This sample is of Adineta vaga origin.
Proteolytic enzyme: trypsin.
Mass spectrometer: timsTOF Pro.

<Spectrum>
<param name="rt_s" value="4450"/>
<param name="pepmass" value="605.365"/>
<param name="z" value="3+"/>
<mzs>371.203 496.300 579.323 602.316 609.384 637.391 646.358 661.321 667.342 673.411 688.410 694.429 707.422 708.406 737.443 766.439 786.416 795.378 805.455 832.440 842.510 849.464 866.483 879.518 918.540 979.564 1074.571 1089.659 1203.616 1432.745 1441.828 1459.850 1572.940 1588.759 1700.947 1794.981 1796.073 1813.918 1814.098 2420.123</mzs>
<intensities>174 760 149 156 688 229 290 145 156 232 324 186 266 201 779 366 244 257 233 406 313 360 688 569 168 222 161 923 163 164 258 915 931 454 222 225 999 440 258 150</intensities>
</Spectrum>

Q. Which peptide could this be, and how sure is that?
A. QLINQKPILEYLLTK
Match confidence: 0.99
Runners-up: n/a

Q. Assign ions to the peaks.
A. 1572.940 = y13; 1089.659 = y9; 1459.850 = y12; 609.384 = y10^2; 879.518 = y7; 766.439 = y6; 707.422 = b6-18; 1441.828 = y12-18; 805.455 = b7-17; 673.411 = y11^2; 637.391 = y5; 708.406 = b6-17; 371.203 = internal NQK; 918.540 = b8-17; 579.323 = b5-18
Looks chimeric with: KLFEQWLEQIALHR [z=3] - 496.300 = y4; 646.358 = b5; 737.443 = y6; 832.440 = b6; 866.483 = y7; 979.564 = y8; 1074.571 = b8